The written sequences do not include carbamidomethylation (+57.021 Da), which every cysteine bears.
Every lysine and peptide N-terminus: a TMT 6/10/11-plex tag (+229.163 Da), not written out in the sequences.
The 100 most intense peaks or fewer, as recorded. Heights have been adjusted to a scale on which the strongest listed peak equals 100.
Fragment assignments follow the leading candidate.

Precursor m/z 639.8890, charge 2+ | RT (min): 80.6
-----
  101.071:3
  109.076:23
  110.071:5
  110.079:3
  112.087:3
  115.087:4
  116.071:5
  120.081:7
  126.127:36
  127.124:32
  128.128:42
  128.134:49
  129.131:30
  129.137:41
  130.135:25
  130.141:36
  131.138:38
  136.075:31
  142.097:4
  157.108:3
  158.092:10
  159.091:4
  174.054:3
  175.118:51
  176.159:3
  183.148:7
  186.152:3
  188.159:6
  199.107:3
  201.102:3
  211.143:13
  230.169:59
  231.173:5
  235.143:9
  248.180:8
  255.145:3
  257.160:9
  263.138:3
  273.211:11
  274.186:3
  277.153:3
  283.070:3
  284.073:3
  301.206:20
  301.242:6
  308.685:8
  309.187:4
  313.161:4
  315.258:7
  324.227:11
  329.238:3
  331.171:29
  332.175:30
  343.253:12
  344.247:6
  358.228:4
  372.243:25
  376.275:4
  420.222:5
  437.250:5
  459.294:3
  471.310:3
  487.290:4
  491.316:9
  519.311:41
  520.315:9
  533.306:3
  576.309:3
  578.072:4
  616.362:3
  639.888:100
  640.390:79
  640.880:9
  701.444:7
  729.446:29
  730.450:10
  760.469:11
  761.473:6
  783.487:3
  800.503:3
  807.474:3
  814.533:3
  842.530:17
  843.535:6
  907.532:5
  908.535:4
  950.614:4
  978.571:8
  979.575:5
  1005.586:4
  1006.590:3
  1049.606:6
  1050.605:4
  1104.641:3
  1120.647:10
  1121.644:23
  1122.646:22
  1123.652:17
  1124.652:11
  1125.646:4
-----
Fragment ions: 175.12 y1 +R, 274.19 y2 +V, 437.25 y3 +Y, 760.47 y6 +PLL, 907.53 y7 +F, 978.57 y8 +A, 301.21 b1 +A, 372.24 b2 +A, 519.31 b3 +F, 616.36 b4 +P, 729.45 b5 +L, 842.53 b6 +L, 1005.59 b7 +Y, 157.11 y1-H2O, 158.09 y1-NH3, 257.16 y2-NH3, 420.22 y3-NH3, 533.31 y4-NH3, 273.21 a1, 344.25 a2, 491.32 a3, 814.53 a6, 639.89 parent^2, 183.15 int(PL-CO), 211.14 int(PL), 235.14 int(YV-CO), 263.14 int(YV), 277.15 int(LY), 324.23 int(PLL), 487.29 int(PLLY), 112.09 imm R-NH3, 120.08 imm F, 136.08 imm Y, 230.17 intact tag, 126.13 reporter ion, 127.12 reporter ion, 128.13 reporter ion, 128.13 reporter ion, 129.13 reporter ion, 129.14 reporter ion, 130.14 reporter ion, 130.14 reporter ion, 131.14 reporter ion, 231.17 intact tag isotope, 520.32 b3 isotope, 640.39 parent^2 isotope, 730.45 b5 isotope, 761.47 y6 isotope, 843.54 b6 isotope, 908.54 y7 isotope, 979.58 y8 isotope, 1006.59 b7 isotope
Candidate: AAFPLLYVR
Reliability: secure
Modifications: only the fixed ones
Calculated monoisotopic mass: 1277.7699 Da
Precursor mass error: -5.0 ppm
Explained intensity: 74%
Bonds covered: 8 of 8
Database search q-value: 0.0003
Source protein: eEF1A lysine and N-terminal methyltransferase (Mettl13, Q91YR5)
Protein's organism: Mus musculus
Neutral mass: 1277.763 Da

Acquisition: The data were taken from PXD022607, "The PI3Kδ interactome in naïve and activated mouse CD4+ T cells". The analysed material came from Mus musculus. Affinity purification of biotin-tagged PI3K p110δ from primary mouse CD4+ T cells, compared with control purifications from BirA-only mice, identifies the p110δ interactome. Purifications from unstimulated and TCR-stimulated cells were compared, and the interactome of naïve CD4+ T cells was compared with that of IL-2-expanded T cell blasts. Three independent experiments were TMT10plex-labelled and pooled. Sample details: material: CD4+ T cell blasts; extract: streptavidin affinity purification; mixed: p110δ-AviTag vs control pull-down, unstimulated vs TCR-stimulated. Peptides were produced with trypsin as the protease. Acquired on Q Exactive Plus with HCD.